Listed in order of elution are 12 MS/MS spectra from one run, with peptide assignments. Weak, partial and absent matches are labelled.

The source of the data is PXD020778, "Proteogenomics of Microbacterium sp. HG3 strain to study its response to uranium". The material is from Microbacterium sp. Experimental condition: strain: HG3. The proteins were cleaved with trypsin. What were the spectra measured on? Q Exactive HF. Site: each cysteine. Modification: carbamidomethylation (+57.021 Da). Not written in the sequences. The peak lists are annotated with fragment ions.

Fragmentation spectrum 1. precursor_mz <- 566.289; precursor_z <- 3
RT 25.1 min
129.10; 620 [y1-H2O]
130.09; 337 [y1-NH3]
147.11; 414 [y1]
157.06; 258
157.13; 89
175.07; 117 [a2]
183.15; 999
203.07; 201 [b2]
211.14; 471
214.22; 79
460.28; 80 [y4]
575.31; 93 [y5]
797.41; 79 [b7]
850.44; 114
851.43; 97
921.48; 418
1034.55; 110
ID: SDLLRPDSTHDLAEK (90%)
Modifications: none

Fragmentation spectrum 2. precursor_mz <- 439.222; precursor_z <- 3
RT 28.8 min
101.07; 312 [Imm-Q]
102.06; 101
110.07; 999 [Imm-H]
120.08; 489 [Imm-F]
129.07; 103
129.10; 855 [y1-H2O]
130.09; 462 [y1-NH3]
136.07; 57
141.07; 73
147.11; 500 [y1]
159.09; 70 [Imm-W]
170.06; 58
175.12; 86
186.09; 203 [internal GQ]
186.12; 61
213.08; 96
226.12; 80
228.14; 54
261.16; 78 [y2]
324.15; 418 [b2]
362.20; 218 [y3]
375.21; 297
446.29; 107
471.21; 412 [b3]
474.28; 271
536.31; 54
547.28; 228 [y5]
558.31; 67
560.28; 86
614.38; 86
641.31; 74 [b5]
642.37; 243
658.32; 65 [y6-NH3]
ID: WHFIGQGQTNK (99%)
Modifications: none

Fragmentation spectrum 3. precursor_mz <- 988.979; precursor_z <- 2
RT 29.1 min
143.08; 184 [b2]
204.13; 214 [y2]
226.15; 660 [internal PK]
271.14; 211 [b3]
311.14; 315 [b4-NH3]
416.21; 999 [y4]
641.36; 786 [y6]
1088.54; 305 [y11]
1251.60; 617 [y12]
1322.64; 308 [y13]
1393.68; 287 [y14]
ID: AAQGAANAAYGGDAFPKPDGK (90%)
Modifications: none

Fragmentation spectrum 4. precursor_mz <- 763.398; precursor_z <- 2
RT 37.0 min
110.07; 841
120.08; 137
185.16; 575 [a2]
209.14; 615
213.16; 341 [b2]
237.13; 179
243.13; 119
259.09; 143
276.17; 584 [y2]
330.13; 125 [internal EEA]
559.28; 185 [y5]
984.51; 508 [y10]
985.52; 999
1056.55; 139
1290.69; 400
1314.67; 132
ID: VIEEAPSAGIPADTR (90%)
Modifications: none

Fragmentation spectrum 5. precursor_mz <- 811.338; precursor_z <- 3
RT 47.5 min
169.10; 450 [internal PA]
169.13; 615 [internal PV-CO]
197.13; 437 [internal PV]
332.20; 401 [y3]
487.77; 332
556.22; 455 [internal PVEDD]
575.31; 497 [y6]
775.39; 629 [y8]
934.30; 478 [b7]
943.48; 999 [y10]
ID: AYNCM[Oxidation]DYPVEDDPAAEAATNAK (60%); something unlisted (40%)

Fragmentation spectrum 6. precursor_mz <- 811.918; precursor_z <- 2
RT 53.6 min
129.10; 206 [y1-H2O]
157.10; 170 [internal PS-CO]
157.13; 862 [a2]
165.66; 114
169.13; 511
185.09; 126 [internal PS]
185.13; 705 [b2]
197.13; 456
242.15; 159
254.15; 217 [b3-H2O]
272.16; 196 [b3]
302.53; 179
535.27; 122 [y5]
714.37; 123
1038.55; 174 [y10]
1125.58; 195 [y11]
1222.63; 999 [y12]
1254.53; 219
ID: ALSEPSGGLYIAESTK (90%)
Modifications: none

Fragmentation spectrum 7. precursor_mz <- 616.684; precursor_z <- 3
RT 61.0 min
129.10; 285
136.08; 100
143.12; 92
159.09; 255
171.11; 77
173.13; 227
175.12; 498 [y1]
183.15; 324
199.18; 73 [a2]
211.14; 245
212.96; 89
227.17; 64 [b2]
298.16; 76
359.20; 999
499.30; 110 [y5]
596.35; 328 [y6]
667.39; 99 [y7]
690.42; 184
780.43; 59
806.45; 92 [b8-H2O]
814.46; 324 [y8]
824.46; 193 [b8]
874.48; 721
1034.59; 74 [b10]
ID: LLRDAPGTPIFAPPGVAR (90%)
Modifications: none

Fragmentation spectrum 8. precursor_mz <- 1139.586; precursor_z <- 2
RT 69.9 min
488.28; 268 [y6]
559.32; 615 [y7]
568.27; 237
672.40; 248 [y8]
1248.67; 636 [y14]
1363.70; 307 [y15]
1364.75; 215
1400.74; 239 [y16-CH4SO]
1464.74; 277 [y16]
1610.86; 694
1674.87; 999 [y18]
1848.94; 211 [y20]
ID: VTAGTSSPLTDGATM[Oxidation]SLLAGGGAVK (90%)
Modifications: oxidation on M15

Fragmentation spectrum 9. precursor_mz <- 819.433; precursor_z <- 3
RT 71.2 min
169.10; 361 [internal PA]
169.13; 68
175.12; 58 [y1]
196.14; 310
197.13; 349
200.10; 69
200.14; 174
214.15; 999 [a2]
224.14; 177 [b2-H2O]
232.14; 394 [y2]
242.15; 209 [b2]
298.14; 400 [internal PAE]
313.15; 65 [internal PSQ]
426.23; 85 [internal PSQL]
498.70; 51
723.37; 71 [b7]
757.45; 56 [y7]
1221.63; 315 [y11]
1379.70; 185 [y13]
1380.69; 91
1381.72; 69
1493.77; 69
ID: QIPAEPSQLISAPDHDVVIVDGR (90%)
Modifications: none

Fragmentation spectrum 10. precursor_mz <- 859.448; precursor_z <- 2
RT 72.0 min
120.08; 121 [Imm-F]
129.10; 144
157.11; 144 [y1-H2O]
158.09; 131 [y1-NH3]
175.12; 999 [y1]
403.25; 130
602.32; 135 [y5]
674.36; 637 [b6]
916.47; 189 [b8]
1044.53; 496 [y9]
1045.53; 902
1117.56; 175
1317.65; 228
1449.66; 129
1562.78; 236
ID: RLAAFDLEAEAENLR (90%)
Modifications: none

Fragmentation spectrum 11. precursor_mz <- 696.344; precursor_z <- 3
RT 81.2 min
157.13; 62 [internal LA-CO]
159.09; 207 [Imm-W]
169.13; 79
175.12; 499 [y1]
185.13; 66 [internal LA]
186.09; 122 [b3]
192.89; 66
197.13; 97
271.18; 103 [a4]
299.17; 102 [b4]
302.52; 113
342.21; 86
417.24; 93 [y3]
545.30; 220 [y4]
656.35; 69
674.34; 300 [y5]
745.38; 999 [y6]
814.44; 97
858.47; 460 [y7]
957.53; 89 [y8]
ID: GAGLASDWNSGNVIAEQIER (90%)
Modifications: none

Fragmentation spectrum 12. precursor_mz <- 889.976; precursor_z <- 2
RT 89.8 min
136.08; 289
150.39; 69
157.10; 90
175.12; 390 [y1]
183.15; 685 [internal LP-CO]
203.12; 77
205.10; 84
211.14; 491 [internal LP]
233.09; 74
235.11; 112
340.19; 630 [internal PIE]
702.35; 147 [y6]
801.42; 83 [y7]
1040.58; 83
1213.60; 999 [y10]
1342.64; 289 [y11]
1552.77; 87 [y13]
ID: LLPIEPEWVNAVNER (90%)
Modifications: none